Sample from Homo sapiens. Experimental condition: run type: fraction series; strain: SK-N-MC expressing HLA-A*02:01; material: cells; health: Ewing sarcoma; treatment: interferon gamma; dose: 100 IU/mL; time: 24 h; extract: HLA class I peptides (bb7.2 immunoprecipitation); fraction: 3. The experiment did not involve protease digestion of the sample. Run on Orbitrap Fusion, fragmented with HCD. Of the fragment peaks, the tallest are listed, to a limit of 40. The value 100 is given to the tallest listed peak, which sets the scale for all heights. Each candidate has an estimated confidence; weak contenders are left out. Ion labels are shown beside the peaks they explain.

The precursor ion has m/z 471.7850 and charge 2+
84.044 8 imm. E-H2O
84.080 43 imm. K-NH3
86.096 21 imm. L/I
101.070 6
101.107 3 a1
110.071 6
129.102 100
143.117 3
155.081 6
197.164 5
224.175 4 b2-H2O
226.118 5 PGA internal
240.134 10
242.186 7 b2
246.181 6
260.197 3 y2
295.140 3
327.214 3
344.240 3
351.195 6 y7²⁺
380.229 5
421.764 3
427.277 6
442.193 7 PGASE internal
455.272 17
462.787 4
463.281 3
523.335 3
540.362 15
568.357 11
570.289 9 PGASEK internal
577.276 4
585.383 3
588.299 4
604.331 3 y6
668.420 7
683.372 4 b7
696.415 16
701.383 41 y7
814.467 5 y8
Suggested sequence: KLPGASEKI
Assignment confidence: very high, 99%
Monoisotopic mass: 941.5546 Da; Protein match: Polynucleotide 5'-hydroxyl-kinase NOL9 (NOL9, Q5SY16); Protein's organism: Homo sapiens; Neutral mass: 941.555 Da
Likely interfering peptide: RLGQIQKV, charge 2, m/z 471.30; its peaks: y2 246.181, b3 327.214, b4 455.272, b5 568.357, b6 696.415